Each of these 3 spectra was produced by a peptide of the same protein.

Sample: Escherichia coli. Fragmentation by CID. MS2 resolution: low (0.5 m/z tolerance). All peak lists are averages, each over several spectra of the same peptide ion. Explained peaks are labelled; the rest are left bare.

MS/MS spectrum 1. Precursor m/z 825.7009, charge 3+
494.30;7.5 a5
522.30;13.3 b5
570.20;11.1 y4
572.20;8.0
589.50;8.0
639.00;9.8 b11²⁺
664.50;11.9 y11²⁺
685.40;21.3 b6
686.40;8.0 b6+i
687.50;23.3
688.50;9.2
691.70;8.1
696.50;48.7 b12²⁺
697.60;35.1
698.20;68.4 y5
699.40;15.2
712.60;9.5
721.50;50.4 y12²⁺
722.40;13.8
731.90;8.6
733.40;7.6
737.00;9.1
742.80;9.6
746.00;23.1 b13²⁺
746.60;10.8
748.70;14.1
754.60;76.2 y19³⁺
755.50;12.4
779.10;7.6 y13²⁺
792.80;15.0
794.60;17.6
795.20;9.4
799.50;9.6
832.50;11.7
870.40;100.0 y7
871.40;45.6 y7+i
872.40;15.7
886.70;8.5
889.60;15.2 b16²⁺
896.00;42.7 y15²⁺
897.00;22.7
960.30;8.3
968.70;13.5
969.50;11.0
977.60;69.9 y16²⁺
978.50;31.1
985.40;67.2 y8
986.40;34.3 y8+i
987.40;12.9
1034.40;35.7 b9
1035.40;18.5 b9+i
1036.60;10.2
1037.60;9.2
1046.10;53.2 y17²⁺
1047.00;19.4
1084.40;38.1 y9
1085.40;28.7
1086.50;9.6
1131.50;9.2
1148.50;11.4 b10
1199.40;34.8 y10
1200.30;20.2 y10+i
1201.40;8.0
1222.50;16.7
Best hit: VDGLHYFSDNKDVDGDQTYMR
Assignment confidence: near certain

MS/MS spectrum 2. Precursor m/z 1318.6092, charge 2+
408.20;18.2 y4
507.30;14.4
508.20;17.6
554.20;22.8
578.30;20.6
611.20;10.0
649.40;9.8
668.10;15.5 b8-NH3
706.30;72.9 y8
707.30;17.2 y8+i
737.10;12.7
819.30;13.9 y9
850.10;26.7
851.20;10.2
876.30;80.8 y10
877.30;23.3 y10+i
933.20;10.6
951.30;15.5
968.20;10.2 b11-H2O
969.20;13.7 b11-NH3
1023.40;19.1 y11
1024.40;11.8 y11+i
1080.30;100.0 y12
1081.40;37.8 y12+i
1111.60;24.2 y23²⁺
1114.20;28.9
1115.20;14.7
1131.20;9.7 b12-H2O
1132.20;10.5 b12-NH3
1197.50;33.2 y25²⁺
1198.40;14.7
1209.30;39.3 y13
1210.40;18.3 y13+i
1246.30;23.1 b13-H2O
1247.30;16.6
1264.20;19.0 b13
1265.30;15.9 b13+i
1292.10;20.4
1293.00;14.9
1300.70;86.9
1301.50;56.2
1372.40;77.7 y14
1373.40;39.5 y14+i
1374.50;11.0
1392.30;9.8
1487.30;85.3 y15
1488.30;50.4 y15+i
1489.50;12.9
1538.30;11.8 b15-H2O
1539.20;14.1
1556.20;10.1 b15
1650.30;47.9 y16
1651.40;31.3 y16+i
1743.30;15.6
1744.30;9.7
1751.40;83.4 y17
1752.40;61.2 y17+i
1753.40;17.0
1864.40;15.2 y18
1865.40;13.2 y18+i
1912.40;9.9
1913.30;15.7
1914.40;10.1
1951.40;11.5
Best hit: QNGDGVGGSITYDYEGFGIGGAISSSK
Assignment confidence: near certain

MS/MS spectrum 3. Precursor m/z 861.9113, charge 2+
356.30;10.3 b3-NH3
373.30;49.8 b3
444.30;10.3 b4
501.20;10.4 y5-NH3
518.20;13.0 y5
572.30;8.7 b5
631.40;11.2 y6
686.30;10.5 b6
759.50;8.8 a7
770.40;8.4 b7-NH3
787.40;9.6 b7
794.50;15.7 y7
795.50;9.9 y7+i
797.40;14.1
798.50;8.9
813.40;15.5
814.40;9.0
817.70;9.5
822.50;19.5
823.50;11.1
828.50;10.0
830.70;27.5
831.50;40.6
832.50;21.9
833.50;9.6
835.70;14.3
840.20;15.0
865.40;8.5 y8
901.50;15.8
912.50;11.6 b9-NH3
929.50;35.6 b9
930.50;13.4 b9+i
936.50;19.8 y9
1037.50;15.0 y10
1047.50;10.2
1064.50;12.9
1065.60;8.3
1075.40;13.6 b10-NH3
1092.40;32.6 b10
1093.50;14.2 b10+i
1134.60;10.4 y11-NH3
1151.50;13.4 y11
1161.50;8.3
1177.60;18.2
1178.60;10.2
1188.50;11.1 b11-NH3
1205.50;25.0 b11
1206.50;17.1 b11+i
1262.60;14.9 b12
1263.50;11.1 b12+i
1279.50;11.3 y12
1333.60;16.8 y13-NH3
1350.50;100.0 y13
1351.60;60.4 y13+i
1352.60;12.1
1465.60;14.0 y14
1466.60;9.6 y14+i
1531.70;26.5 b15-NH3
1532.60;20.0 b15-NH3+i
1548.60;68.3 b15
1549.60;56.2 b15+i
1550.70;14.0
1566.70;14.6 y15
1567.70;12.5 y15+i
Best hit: RTDAQNTAAYIGNGDR
Assignment confidence: near certain

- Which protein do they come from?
  Outer membrane porin C (ompC, P06996).

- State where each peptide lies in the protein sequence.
  VDGLHYFSDNKDVDGDQTYMR (38-58), QNGDGVGGSITYDYEGFGIGGAISSSK (196-222), RTDAQNTAAYIGNGDR (223-238).

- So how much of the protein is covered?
  Covered residues: 64/367 (17%).